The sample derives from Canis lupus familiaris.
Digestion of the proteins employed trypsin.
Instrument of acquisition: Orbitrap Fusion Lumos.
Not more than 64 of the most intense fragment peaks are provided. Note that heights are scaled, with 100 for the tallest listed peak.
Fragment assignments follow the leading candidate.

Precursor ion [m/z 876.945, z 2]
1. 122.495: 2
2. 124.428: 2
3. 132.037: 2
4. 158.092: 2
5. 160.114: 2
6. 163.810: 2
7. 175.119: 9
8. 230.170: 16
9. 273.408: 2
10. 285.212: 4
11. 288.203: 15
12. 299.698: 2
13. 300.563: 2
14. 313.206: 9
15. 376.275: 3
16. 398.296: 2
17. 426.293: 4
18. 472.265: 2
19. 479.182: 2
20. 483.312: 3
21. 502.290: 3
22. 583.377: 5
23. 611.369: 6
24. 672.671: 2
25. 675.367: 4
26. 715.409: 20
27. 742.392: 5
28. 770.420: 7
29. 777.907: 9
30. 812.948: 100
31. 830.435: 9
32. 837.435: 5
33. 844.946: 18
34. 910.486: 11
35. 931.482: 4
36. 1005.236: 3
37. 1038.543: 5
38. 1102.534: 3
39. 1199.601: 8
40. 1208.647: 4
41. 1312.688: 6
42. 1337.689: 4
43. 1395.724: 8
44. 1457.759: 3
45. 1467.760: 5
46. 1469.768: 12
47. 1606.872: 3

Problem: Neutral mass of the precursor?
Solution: Neutral mass: 1751.875 Da; formula: (m/z − 1.00728) × 2.

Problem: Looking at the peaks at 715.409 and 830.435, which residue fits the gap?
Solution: The step is 115.026; aspartate (D) has residue mass 115.027 and matches it.

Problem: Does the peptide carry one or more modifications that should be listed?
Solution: Yes. Reportable: a TMT 6/10/11-plex tag on the N-terminus, oxidation on M1 and oxidation on M5.

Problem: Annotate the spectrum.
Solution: 175.119: y1 +R; 288.203: y2 +L; 715.409: y6; 830.435: y7 +D; 931.482: y8 +T; 675.367: b4; 158.092: y1-NH3; 1199.601: y11-CH4SO; 1312.688: y12-CH4SO; 426.293: b2-CH4SO; 483.312: b3-CH4SO; 611.369: b4-CH4SO; 1102.534: b8-CH4SO; 844.946: precursor-CH4SO++; 230.170: whole tag

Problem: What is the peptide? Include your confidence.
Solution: [TMT6plex]-M[Oxidation]LGQM[Oxidation]TDQVAELR - 0.99

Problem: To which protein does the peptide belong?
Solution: Vinculin (VCL, A0A8C0REK5), residues 327 to 339; it is shared, with other genes numbering 1.